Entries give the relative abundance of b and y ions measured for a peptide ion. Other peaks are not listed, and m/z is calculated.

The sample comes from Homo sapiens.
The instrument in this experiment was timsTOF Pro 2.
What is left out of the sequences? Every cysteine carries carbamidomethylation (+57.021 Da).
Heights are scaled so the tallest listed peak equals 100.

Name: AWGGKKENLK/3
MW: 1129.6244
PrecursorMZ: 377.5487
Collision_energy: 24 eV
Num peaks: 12
258.1237 50 b2
374.2398 34 y3
408.7505 52 y7++
437.2613 100 y8++
500.2616 20 b5
503.2824 64 y4
530.3009 64 y9++
628.3566 21 b6
631.3774 29 y5
759.4723 20 y6
816.4938 58 y7
873.5153 29 y8

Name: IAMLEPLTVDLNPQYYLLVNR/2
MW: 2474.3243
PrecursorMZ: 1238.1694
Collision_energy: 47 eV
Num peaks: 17
289.1619 36 y2
316.1689 76 b3
429.2530 37 b4
501.3144 100 y4
558.2956 49 b5
614.3984 69 y5
655.3484 28 b6
768.4324 22 b7
777.4617 25 y6
869.4801 34 b8
968.5485 43 b9
1068.5836 8 y8
1165.6365 39 y9
1196.6595 44 b11
1279.6793 33 y10
1310.7024 43 b12
1507.7904 28 y12

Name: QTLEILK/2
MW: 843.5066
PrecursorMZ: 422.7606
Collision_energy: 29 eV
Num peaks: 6
260.1969 54 y2
373.2809 82 y3
472.2402 29 b4
502.3235 100 y4
615.4076 81 y5
716.4553 72 y6

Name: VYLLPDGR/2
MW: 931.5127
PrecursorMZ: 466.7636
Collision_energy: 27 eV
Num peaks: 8
263.1390 100 b2
347.1674 41 y3
376.2231 47 b3
444.2201 62 y4
557.3042 56 y5
670.3882 83 y6
701.3868 46 b6
833.4516 50 y7

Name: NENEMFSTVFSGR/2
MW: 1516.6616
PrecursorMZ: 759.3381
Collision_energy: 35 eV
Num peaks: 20
232.1404 29 y2
244.0928 21 b2
319.1725 25 y3
358.1357 28 b3
466.2408 71 y4
487.1783 35 b4
565.3093 32 y5
618.2188 42 b5
666.3569 39 y6
753.3890 57 y7
765.2872 25 b6
852.3192 18 b7
900.4574 100 y8
953.3669 12 b8
1031.4979 60 y9
1052.4353 10 b9
1160.5405 7 y10
1199.5038 3 b10
1274.5834 18 y11
1286.5358 3 b11

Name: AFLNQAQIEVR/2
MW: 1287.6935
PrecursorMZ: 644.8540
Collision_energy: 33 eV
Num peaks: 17
219.1128 78 b2
274.1874 59 y2
332.1969 70 b3
403.2299 40 y3
446.2398 52 b4
516.3140 69 y4
574.2984 56 b5
644.3726 94 y5
645.3355 92 b6
715.4097 100 y6
773.3940 19 b7
843.4683 88 y7
957.5112 97 y8
1015.5208 35 b9
1070.5953 69 y9
1114.5891 24 b10
1217.6637 47 y10

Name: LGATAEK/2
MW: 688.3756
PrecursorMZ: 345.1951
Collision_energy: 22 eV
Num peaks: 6
242.1499 18 b3
276.1554 22 y2
347.1925 25 y3
448.2402 35 y4
519.2773 23 y5
576.2988 100 y6

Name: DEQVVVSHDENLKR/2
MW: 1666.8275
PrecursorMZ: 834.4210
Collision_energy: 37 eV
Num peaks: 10
373.1354 51 b3
472.2038 100 b4
571.2722 51 b5
659.3835 13 y5
757.3727 40 b7
911.4694 38 y7
998.5014 45 y8
1009.4585 44 b9
1097.5698 32 y9
1196.6382 45 y10

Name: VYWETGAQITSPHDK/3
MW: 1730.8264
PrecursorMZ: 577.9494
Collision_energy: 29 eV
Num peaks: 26
262.1397 7 y2
263.1390 15 b2
399.1987 9 y3
449.2183 14 b3
463.2405 35 y8++
496.2514 83 y4
498.7591 3 y9++
527.2698 21 y10++
577.7936 51 y11++
578.2609 12 b4
583.2834 26 y5
642.3149 44 y12++
679.3086 14 b5
684.3311 100 y6
735.3546 91 y13++
735.8542 75 b13++
736.3301 14 b6
797.4152 72 y7
807.3672 12 b7
816.8863 36 y14++
925.4738 40 y8
935.4258 15 b8
996.5109 6 y9
1053.5323 14 y10
1154.5801 23 y11
1283.6227 8 y12

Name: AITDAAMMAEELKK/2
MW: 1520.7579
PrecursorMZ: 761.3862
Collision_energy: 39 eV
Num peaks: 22
275.2078 19 y2
286.1761 21 b3
388.2918 52 y3
401.2031 88 b4
472.2402 31 b5
517.3344 9 y4
543.2773 32 b6
646.3770 30 y5
674.3178 19 b7
717.4141 56 y6
805.3583 51 b8
848.4546 100 y7
876.3954 19 b9
979.4951 69 y8
1005.4380 30 b10
1050.5322 65 y9
1121.5693 76 y10
1134.4806 17 b11
1236.5963 26 y11
1337.6439 23 y12
1375.6595 17 b13
1450.7280 21 y13

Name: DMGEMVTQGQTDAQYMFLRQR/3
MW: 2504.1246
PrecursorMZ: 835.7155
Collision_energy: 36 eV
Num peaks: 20
304.0962 38 b3
433.1388 58 b4
564.1793 9 b5
571.3004 41 y8++
663.2477 100 b6
714.8563 87 y11++
764.2953 21 b7
778.8856 53 y12++
807.3963 81 y13++
871.4256 74 y14++
892.3539 43 b8
921.9494 58 y15++
949.3754 38 b9
971.4836 66 y16++
1037.0039 83 y17++
1101.5251 54 y18++
1130.0359 62 y19++
1141.5935 19 y8
1178.4817 32 b11
1212.6306 50 y9

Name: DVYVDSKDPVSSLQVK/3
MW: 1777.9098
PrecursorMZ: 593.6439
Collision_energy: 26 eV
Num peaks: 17
331.1976 26 y6++
378.1660 23 b3
429.2582 36 y8++
477.2344 6 b4
510.2376 19 b9++
574.3559 23 y5
592.2613 21 b5
651.8486 18 y12++
661.3879 85 y6
701.3828 61 y13++
760.4564 19 y7
782.9145 100 y14++
857.5091 20 y8
922.4153 37 b8
972.5360 5 y9
1019.4680 9 b9
1118.5364 16 b10